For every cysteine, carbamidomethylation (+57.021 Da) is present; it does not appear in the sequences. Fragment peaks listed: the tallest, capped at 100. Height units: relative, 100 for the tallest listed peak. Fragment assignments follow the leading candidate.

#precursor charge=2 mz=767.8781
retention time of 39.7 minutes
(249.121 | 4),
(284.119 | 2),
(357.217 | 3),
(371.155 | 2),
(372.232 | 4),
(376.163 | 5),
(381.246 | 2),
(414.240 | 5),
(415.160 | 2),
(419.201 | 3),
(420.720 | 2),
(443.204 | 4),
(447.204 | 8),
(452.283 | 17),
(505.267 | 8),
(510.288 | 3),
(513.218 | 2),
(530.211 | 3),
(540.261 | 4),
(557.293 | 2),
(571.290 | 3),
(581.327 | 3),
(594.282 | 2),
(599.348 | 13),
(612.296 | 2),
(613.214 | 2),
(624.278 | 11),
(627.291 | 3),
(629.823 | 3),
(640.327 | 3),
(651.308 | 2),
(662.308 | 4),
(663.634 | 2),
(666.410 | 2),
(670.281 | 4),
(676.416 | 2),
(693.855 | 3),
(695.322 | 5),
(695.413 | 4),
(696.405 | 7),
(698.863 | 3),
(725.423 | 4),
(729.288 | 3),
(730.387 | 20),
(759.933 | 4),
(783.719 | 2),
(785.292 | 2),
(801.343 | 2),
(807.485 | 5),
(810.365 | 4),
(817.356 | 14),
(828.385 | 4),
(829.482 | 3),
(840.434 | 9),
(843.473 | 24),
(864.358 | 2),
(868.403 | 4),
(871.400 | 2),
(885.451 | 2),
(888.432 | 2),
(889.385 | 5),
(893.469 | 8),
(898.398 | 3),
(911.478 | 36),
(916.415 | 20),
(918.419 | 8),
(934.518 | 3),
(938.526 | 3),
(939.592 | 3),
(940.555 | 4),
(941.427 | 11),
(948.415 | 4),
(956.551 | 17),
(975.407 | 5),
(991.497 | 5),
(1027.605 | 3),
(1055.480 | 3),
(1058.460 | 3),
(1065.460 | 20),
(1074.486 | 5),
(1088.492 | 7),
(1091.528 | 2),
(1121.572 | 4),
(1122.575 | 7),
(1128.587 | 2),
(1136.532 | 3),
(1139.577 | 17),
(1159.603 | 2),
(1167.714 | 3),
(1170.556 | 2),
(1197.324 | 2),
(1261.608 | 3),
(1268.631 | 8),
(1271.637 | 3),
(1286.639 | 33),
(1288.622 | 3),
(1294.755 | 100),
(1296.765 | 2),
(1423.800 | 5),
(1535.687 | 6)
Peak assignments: 624.278 y5 | 695.322 y6 +A | 810.365 y7 +D | 1065.460 y10 +PSA | 1136.532 y11 +A | 725.423 b8 | 840.434 b9 +D | 911.478 b10 +A | 1139.577 b12 +PM | 1286.639 b13 +F | 381.246 b4-18 | 452.283 b5-18 | 893.469 b10-18 | 1121.572 b12-18 | 1268.631 b13-18 | 371.155 internal-PSAD | 415.160 internal-DAPM | 447.204 internal-APMF
First choice: VVISAPSADAPMFVM - 0.99
Mods: none
Elemental formula: C69H111N15O20S2
Precursor mass error: -10.1 ppm
Share of listed intensity explained: 29%
Cleavages seen: 7 of 14
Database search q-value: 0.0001
From protein: Glyceraldehyde-3-phosphate dehydrogenase (PDIGIT_LOCUS4176, A0A9W4U990)
Residues: 118-132
Termini: one end was not made by the enzyme
Order not fixed by the main ion series: V1-S4, P6-A8, P11-M12, V14-M15

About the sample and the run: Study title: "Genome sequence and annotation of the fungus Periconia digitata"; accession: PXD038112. Source species: Periconia digitata. Recorded for this sample: strain: Y3 (CNCM I-4278); material: mycelium. Protease: trypsin. The experiment used timsTOF Pro as its mass spectrometer.